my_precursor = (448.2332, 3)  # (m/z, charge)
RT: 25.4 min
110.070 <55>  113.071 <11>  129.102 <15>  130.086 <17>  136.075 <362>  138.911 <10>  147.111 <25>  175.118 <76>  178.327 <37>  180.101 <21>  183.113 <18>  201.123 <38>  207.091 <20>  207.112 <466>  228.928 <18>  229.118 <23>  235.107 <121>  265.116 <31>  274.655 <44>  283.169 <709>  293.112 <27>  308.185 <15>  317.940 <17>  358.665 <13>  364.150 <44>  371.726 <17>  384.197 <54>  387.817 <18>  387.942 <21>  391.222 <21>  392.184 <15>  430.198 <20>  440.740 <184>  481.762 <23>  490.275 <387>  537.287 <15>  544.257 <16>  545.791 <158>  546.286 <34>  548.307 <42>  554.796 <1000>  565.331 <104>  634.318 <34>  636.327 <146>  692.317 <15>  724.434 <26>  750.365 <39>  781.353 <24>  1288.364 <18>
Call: AYEVLSDPHRR (99%)
PTMs: none | Monoisotopic mass: 1341.6789 Da | Matched intensity: 90% | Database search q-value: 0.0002 | Neutral mass: 1341.678 Da | Peptide ends: one end was not made by the enzyme | Residues the ladder does not order: S6-D7, P8-R10
Labelled peaks: Imm-H at 110.07 | Imm-Y at 136.08 | y1 at 175.12 | int(LS-H2O) at 183.11 | int(LS) at 201.12 | a2 at 207.11 | int(EV) at 229.12 | b2 at 235.11 | int(YE-CO) at 265.12 | y4-NH3^2 at 274.66 | y4^2 at 283.17 | int(YE) at 293.11 | b3 at 364.15 | y6^2 at 384.20 | int(PHR) at 391.22 | int(YEV) at 392.18 | y7^2 at 440.74 | y8-NH3^2 at 481.76 | y8^2 at 490.28 | y9-H2O^2 at 545.79 | y9-NH3^2 at 546.29 | y4-NH3 at 548.31 | y9^2 at 554.80 | y4 at 565.33 | y10^2 at 636.33 | y6-NH3 at 750.37

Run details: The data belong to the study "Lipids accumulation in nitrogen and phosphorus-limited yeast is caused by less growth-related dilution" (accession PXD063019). The study's record names Yarrowia lipolytica and Rhodotorula toruloides. Experimental condition: strain: IFO0880; material: cells; method: label-free data-dependent acquisition, Orbitrap Fusion Lumos. Proteolytic enzyme: trypsin. Fragmented using HCD.